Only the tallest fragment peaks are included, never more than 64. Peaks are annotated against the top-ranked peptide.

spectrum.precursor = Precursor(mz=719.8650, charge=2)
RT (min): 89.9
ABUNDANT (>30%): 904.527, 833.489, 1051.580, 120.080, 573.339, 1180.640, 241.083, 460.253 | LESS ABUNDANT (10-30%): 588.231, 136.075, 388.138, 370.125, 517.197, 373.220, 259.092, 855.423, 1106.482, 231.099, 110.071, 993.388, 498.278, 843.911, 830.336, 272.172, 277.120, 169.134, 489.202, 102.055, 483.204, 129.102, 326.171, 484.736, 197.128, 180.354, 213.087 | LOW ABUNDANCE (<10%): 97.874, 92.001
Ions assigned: y2 +PR = 272.17 | y3 +T = 373.22 | y4 +S = 460.25 | y5 +L = 573.34 | y7 +LF = 833.49 | y8 +A = 904.53 | y10 +EF = 1180.64 | b2 +EE = 259.09 | b3 +E = 388.14 | b2-H2O = 241.08 | b3-H2O = 370.13 | b4-H2O = 517.20 | b5-H2O = 588.23 | a1 = 102.06 | a2 = 231.10 | EF internal = 277.12 | Imm-F = 120.08
Shortlist:
#1 EEEFALFLSTPR (confident)
Modified residues: none
Formula: C66H99N15O21
Monoisotopic mass: 1437.7140 Da
Precursor mass error: +1.0 ppm
Backbone bonds with an ion: 8 of 11
Organism: Toxoplasma gondii

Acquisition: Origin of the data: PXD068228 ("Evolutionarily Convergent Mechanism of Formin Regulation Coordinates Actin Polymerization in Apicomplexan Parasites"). Sample source (organism): Toxoplasma gondii ME49. Sample details: strain: ME49; extract: in-gel tryptic digest. Enzyme: trypsin. Recorded on Orbitrap Eclipse.